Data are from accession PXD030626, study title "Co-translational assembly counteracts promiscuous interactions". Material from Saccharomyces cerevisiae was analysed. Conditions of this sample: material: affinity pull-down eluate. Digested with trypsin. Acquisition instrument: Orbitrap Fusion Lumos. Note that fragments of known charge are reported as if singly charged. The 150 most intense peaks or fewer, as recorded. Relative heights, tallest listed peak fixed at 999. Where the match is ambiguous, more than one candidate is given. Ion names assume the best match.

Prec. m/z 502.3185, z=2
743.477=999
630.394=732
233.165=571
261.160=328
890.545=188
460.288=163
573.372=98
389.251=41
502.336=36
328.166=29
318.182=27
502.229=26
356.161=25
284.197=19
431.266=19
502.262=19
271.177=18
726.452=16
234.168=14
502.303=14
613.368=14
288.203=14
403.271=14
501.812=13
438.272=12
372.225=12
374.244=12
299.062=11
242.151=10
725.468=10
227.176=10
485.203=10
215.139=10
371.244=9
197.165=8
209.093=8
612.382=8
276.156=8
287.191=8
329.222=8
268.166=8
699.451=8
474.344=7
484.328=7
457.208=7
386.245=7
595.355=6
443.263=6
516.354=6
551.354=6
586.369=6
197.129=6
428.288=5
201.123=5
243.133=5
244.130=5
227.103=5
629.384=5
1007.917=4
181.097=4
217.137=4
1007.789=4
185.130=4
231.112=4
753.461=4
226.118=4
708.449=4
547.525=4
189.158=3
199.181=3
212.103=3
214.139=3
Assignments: 288.20 is y2, 389.25 is y3, 460.29 is y4, 573.37 is y5, 287.19 is y5(2+), 630.39 is y6, 743.48 is y7, 890.55 is y8, 261.16 is b2, 374.24 is b3, 431.27 is b4, 271.18 is y2-17, 371.24 is y3-18, 372.23 is y3-17, 443.26 is y4-17, 612.38 is y6-18, 613.37 is y6-17, 725.47 is y7-18, 726.45 is y7-17, 233.17 is a2, 403.27 is a4, 185.13 is LA internal, 197.13 is TL-18 internal, 215.14 is TL internal, 242.15 is GLA internal, 284.20 is LGL internal, 318.18 is FLG internal, 234.17 is a2 13C
Suggested sequence: LFLGLATLR, probability 99%
Modified residues: none
Mass error: -0.2 ppm
Backbone bonds with an ion: 7 of 8
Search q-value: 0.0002
Protein: eIF-2-alpha kinase activator GCN1 (GCN1, P33892)
Position in protein: 885-893
Taxon: Saccharomyces cerevisiae
Neutral mass: 1002.622 Da